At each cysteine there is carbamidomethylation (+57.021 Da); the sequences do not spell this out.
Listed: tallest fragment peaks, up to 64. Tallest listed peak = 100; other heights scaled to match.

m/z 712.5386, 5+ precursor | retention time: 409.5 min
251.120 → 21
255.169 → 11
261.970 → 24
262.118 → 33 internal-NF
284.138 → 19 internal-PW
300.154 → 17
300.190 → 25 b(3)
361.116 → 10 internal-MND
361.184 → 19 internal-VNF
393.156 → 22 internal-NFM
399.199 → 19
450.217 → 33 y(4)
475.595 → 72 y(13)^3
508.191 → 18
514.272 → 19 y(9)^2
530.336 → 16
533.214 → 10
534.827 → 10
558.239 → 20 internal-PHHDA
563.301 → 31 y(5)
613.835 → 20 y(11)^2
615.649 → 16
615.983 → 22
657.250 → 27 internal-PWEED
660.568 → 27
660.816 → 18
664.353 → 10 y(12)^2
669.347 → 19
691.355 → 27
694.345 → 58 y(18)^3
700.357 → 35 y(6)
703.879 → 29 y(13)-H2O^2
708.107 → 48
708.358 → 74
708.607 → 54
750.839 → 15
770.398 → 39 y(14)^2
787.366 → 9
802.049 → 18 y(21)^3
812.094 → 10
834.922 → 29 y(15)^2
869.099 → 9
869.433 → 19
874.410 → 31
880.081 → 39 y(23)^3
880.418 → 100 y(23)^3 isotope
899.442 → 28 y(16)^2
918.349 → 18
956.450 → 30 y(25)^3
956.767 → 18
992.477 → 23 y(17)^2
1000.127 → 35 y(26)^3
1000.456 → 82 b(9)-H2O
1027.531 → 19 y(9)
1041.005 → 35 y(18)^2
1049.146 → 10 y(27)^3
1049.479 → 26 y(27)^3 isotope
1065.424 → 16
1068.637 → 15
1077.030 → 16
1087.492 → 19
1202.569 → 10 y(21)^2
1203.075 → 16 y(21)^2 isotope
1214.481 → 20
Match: SLVNFMNDPHHDAPWEEDPTAKDVLHLSSEK, probability 99%
Modifications: none
Formula: C156H232N42O52S
Mass error: +1.3 ppm
Backbone bonds with an ion: 18 of 30
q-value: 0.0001
From protein: Thioredoxin domain-containing protein (TRIADDRAFT_53799, B3RQ72)
Neutral mass: 3557.657 Da

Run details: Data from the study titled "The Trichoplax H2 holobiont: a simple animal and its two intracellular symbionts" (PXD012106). Taxonomy: Trichoplax sp. H2. Sample details: material: whole animals. The sample was digested using trypsin. Recorded with HCD fragmentation (instrument: Q Exactive).